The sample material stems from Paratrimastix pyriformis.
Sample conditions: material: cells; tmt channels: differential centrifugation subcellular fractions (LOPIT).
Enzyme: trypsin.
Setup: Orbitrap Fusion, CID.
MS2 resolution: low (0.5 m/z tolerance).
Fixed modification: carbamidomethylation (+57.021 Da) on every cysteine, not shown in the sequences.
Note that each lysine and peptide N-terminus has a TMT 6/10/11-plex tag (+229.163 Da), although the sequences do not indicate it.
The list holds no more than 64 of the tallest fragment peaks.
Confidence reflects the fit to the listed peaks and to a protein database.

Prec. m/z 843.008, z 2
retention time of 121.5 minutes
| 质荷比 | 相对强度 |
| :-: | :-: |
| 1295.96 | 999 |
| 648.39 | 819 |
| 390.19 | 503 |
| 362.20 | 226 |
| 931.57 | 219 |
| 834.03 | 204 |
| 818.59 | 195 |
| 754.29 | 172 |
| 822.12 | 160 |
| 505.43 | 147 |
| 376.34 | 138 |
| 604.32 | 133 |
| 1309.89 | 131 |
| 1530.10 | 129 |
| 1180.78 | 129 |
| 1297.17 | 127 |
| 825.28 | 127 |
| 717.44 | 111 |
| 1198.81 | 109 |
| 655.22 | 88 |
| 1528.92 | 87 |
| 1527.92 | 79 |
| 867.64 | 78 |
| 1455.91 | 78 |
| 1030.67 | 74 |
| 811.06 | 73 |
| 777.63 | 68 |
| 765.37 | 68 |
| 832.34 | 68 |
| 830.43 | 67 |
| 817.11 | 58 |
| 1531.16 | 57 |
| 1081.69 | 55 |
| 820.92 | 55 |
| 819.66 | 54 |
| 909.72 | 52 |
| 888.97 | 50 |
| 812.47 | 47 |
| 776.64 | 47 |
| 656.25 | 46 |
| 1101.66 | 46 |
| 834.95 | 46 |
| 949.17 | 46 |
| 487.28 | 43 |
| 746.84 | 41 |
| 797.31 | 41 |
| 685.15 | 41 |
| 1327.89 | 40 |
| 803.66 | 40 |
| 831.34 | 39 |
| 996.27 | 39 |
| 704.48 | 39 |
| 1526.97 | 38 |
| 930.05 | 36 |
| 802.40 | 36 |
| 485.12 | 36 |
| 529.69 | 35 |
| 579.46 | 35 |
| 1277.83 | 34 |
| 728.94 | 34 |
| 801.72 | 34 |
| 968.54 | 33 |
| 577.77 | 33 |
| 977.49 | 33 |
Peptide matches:
1) CPPAVLTLVEK (0.99)
Formula: C71[13C]8H135N15[15N]2O20S
Theoretical neutral mass: 1683.9999 Da
Share of listed intensity explained: 67%
Protein: AP-4 complex subunit epsilon (PAPYR_6593, A0ABQ8ULY5)
Protein's organism: Paratrimastix pyriformis
Measured neutral mass: 1684.001 Da
Order not shown by the fragments: none
Peak assignments: 1295.96 is y10+ | 648.39 is y10++ | 390.19 is b1+ | 362.20 is a1+ | 931.57 is y6+ | 834.03 is p-H2O++ | 818.59 is y5+ | 754.29 is b5+ | 505.43 is y2+ | 376.34 is y1+ | 604.32 is y3+ | 1309.89 is b10+ | 1180.78 is b9+ | 717.44 is y4+ | 1198.81 is y9+ | 655.22 is b4+ | 867.64 is b6+ | 1030.67 is y7+ | 1081.69 is b8+ | 819.66 is y5+ iso1 | 656.25 is b4+ iso1 | 1101.66 is y8+ | 1277.83 is y10-H2O+ | 968.54 is b7+